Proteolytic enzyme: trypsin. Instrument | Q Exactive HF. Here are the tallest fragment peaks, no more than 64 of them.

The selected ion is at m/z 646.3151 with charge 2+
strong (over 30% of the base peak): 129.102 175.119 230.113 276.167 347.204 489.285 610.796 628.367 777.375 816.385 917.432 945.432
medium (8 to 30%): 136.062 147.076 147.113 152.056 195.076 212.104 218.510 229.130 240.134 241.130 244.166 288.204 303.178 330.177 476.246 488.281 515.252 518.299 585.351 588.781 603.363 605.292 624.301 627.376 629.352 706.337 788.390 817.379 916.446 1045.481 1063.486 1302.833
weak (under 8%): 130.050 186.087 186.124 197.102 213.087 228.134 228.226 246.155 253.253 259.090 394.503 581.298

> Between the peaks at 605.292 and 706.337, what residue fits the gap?
Measured gap 101.045 versus residue mass 101.048: a match to threonine (T).

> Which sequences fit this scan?
  TQERATEETRA [99%]

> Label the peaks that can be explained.
y2+ 246.155
y3+ 347.204
y4+ 476.246
y5+ 605.292
y6+ 706.337
y7+ 777.375
b2+ 230.113
b4+ 515.252
b7+ 816.385
b8+ 945.432
y2-NH3+ 229.130
y3-NH3+ 330.177
y8-NH3+ 916.446
y9-NH3+ 1045.481
b2-H2O+ 212.104
b2-NH3+ 213.087
a7+ 788.390
a8+ 917.432